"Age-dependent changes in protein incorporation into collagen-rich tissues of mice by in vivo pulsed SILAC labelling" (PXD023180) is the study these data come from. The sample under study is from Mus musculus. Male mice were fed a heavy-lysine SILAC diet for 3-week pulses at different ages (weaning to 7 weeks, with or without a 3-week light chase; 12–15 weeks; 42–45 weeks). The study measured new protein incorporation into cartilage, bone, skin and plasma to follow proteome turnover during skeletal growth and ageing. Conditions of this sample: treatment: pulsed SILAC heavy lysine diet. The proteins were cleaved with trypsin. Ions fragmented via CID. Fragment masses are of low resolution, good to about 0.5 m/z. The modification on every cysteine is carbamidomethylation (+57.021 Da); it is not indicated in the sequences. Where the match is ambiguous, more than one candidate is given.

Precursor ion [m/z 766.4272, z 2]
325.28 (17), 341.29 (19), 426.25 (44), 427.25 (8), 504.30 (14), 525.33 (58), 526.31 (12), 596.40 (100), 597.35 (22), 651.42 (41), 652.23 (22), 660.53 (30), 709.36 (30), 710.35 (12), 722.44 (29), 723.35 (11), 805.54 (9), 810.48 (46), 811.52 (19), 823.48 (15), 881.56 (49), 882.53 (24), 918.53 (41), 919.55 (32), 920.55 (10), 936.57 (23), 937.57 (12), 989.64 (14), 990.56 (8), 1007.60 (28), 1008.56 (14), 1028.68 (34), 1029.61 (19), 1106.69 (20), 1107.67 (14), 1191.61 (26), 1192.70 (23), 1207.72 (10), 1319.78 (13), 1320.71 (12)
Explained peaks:
325.28  y3
426.25  y4
525.33  y5
596.40  y6
709.36  y7
810.48  y8
881.56  y9
1028.68  y10
1191.61  y11
1319.78  y12
660.53  y12²⁺
341.29  b3
504.30  b4
651.42  b5
722.44  b6
823.48  b7
936.57  b8
1007.60  b9
1106.69  b10
1207.72  b11
805.54  b7-H2O
918.53  b8-H2O
989.64  b9-H2O
427.25  y4 13C
526.31  y5 13C
597.35  y6 13C
652.23  b5 13C
710.35  y7 13C
723.35  b6 13C
811.52  y8 13C
882.53  y9 13C
937.57  b8 13C
1008.56  b9 13C
1029.61  y10 13C
1107.67  b10 13C
1192.70  y11 13C
1320.71  y12 13C
Peptide: VIQYFATIAVTGDK(+6.02) (0.99)
Modified residues: a heavy SILAC label on K14 | Formula: C65[13C]6H112N16O21 | Theoretical neutral mass: 1530.8389 Da | Error: +0.6 ppm | Intensity explained: 95% | Bonds covered: 10 of 13 | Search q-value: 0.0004 | Observed mass: 1530.840 Da | Stretches of unproven order: V1-I2, G12-K14